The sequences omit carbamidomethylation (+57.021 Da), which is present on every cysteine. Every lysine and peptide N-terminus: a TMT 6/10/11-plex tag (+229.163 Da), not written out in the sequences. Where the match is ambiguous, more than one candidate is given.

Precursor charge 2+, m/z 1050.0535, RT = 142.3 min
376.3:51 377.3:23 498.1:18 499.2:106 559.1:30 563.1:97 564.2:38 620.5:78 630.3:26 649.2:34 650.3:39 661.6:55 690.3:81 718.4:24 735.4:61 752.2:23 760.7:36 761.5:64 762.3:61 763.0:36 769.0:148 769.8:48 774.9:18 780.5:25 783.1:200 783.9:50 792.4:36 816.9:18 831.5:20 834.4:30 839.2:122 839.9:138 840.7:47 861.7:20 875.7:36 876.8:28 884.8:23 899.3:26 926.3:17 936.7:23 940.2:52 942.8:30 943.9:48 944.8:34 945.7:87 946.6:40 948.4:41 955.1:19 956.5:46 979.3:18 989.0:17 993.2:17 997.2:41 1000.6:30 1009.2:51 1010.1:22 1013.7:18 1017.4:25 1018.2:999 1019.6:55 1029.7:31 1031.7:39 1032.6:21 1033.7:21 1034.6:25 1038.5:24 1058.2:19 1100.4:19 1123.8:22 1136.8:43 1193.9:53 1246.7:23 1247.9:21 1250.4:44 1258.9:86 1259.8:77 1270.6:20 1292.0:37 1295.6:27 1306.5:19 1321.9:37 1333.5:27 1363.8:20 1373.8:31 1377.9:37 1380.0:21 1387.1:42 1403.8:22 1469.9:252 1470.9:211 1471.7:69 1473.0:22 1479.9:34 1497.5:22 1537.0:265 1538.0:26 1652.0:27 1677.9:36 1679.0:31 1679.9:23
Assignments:
ion	m/z
y1	376.3
b3	563.1
b3 isotope	564.2
y4-NH3	718.4
y4	735.4
b6-NH3	761.5
y12²⁺	769.0
y5	834.4
y12	1537.0
y12 isotope	1538.0
y13	1652.0
Sequences that fit:
#1 M(+15.99)AN(+0.98)GGTTCILVDMLK - 0.50
Observed mass: 2098.092 Da

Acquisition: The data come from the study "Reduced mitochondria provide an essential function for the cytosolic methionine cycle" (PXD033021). Material from Paratrimastix pyriformis was analysed. Experimental condition: material: cells; tmt channels: differential centrifugation subcellular fractions (LOPIT). Protease used: trypsin. Instrument: Orbitrap Fusion; fragmentation: CID. Low-resolution MS/MS; allow 0.5 m/z on fragment masses.